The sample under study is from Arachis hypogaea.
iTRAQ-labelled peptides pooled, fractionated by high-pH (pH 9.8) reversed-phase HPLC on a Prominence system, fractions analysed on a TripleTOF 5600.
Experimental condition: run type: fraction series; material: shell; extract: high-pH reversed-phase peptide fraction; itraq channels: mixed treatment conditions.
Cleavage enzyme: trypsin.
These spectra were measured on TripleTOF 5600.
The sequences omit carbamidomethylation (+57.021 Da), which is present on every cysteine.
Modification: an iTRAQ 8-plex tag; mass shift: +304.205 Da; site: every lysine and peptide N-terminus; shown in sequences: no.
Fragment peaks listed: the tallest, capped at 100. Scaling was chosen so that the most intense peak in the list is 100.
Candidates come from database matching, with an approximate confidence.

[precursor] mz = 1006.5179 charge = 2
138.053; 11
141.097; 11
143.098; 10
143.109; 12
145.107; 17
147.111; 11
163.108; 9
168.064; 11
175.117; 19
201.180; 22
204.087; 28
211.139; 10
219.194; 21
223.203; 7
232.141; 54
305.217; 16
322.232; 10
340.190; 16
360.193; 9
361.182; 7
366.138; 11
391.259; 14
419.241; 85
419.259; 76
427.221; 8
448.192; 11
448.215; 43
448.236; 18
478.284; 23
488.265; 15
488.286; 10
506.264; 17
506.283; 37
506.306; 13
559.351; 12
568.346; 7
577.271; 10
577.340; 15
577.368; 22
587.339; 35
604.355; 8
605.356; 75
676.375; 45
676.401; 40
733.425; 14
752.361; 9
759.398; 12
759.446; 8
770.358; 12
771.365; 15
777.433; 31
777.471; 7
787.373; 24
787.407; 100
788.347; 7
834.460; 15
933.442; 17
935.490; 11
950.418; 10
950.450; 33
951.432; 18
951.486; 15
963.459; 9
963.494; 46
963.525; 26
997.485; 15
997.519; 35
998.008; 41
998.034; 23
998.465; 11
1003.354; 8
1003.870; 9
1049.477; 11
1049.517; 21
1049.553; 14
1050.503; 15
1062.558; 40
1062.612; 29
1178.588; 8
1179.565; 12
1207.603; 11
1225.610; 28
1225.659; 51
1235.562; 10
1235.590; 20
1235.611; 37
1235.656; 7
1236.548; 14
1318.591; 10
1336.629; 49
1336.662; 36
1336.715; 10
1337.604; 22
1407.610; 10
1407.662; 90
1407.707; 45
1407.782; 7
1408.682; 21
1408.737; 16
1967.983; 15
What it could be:
1. NSVATGEVYPLESEGR 0.99
Molecular formula: C79[13C]7H138N23[15N]O31
Mass error: +2.4 ppm
Share of listed intensity explained: 50%
Backbone bonds with an ion: 13 of 15
Stretches of unproven order: P10-E12
Fragment assignments: 175.117 [y1], 232.141 [y2], 360.193 [internal VYP], 361.182 [y3], 391.259 [a1], 419.259 [b1], 427.221 [internal PLES], 448.215 [y4], 478.284 [a2], 488.286 [b2-H2O], 506.283 [b2], 577.368 [a3], 587.339 [b3-H2O], 605.356 [b3], 676.401 [b4], 770.358 [y7-NH3], 777.433 [b5], 787.407 [y7], 834.460 [b6], 933.442 [y8-NH3], 950.450 [y8], 963.494 [b7], 997.519 [precursor-H2O^2+], 998.008 [precursor-NH3^2+], 1049.517 [y9], 1062.558 [b8], 1178.588 [y10], 1207.603 [b9-H2O], 1225.659 [b9], 1235.590 [y11], 1336.629 [y12], 1407.662 [y13]